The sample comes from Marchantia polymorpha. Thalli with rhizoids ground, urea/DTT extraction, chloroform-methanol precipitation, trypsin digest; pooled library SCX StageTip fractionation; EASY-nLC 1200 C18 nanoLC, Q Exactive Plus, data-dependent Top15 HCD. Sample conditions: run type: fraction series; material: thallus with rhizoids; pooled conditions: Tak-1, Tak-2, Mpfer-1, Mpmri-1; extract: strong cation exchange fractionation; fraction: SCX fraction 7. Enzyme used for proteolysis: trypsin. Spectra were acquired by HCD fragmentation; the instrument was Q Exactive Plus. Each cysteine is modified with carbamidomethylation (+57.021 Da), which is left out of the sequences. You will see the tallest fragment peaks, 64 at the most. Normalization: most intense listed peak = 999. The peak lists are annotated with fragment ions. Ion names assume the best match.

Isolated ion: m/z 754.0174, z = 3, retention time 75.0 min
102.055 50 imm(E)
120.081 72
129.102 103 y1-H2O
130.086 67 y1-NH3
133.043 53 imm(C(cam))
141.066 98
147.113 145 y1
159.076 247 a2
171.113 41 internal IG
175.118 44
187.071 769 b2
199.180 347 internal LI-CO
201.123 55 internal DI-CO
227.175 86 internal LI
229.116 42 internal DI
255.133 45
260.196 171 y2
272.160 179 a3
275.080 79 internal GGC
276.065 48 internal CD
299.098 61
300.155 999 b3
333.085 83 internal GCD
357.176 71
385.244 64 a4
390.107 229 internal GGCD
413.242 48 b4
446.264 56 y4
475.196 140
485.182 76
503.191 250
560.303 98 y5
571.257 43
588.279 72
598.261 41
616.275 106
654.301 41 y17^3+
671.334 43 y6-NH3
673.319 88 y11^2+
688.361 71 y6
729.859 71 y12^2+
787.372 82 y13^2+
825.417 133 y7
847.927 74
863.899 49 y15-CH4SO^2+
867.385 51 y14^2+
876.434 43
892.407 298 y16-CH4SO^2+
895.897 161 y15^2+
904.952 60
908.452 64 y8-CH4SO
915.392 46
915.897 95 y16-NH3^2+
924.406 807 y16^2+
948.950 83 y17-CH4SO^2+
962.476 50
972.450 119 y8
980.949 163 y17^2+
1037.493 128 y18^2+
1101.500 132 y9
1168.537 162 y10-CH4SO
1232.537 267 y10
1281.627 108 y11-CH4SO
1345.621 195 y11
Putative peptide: GELIGGCDIIMEM[+15.9949]HQNGELK, probability 99%
Mods: oxidation on M13; Elemental formula: C93H154N26O33S3; Calculated monoisotopic mass: 2259.0334 Da; Precursor mass error: -1.3 ppm; Explained intensity: 84%; Backbone bonds with an ion: 17 of 19; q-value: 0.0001; Order not fixed by the main ion series: G1-E2, G17-E18